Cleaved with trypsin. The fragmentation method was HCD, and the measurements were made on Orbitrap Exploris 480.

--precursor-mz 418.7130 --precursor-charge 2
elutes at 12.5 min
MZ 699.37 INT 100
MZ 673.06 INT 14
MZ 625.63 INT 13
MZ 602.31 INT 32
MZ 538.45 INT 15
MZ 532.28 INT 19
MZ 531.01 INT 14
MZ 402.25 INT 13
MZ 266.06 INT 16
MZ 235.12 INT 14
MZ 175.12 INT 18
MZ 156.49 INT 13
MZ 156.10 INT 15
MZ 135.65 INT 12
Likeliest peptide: HPAPMQR [60%]; alternatively another sequence or form [40%]
Neutral mass: 835.411 Da
Matched peaks:
m/z 175.12: y1
m/z 602.31: y5
m/z 699.37: y6
m/z 235.12: b2